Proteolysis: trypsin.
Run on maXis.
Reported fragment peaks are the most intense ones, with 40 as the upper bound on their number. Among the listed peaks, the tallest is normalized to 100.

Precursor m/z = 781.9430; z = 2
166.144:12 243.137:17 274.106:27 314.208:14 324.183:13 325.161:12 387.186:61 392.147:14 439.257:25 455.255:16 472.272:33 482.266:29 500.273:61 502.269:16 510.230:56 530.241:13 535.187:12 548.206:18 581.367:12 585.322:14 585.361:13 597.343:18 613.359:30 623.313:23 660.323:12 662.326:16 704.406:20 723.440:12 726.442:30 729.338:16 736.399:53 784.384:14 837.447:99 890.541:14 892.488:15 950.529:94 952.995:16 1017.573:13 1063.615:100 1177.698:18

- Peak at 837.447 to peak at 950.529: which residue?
  Subtraction gives 113.082, which matches the residue mass of leucine or isoleucine (L/I) (113.084).

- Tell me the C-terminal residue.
  Arginine, R.

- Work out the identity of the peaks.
  510.230 → y(4)
623.313 → y(5) +I
736.399 → y(6) +L
837.447 → y(7) +T
950.529 → y(8) +L
1063.615 → y(9) +L
274.106 → b(3) +SGE
387.186 → b(4) +L
500.273 → b(5) +L
613.359 → b(6) +L
726.442 → b(7) +L
482.266 → b(5)-H2O
585.361 → a(6)

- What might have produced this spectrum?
    SGELLLLTLIYDGR	99%

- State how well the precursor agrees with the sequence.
  A theoretical m/z of 781.9431 puts the error at -0.1 ppm.

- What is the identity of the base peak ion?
  Peak at m/z 1063.615, assigned y(9): the last 9 residues (LLTLIYDGR), charge 1+.

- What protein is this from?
  Cleavage and polyadenylation specificity factor subunit 1 (CPSF160, Q9FGR0), residues 386 to 399 (other genes whose proteins hold it: 2).

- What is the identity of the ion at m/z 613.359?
  The signal at m/z 613.359 corresponds to b(6), namely the first 6 residues (SGELLL), charge 1+.